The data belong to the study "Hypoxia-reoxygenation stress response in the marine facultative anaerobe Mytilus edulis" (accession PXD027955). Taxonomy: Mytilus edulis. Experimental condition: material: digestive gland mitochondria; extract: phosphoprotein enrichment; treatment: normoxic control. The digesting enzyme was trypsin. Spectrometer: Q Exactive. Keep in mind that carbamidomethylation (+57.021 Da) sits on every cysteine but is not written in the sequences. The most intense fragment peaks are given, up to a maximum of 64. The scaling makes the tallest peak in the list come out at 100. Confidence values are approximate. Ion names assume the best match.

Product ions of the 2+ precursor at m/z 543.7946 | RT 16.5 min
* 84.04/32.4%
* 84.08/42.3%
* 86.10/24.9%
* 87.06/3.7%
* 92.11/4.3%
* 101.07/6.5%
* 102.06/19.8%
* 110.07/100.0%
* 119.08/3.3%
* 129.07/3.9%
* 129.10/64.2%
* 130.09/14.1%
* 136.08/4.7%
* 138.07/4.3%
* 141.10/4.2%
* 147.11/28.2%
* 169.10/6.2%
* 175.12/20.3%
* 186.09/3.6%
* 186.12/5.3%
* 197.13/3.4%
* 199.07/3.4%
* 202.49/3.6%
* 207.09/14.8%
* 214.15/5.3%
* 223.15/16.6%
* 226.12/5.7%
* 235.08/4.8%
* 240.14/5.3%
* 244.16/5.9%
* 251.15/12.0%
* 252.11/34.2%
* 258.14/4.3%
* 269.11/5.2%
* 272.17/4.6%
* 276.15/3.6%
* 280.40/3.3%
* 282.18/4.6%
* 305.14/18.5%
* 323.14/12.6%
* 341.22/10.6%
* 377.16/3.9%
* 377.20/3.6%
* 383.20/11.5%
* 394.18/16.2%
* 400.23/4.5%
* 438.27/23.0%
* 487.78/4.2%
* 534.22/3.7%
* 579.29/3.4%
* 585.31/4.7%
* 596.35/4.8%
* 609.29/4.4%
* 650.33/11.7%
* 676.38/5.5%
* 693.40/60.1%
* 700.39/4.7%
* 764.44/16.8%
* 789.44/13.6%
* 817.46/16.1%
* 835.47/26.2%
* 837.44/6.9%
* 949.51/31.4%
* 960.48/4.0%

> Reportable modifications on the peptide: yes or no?
No modification to report.

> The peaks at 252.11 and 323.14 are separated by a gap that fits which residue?
Subtraction gives 71.03, which matches the residue mass of alanine (A) (71.04).

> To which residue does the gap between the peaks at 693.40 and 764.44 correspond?
Between the peaks lies a gap of 71.04, matching alanine (A), for which the residue mass is 71.04.

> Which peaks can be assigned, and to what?
y1 +R at 175.12 | y3 +PQ at 400.23 | y5 +PV at 596.35 | y6 +P at 693.40 | y7 +A at 764.44 | y8 +A at 835.47 | y9 +N at 949.51 | b2 +HN at 252.11 | b3 +A at 323.14 | b4 +A at 394.18 | y3-NH3 at 383.20 | y6-NH3 at 676.38 | b2-NH3 at 235.08 | b3-H2O at 305.14 | b4-NH3 at 377.16 | AP-CO internal at 141.10 | AP internal at 169.10 | NA internal at 186.09 | PV internal at 197.13 | PQ internal at 226.12 | AAP internal at 240.14 | imm(Q-NH3) at 84.04 | imm(N) at 87.06 | imm(Q) at 101.07 | imm(H) at 110.07

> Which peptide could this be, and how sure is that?
HNAAPPVPQR - 99%

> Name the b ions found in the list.
b2, b3 and b4.

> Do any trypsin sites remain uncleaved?
No missed cleavages.

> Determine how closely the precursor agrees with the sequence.
The mass error is +1.5 ppm, as the calculated m/z is 543.7938.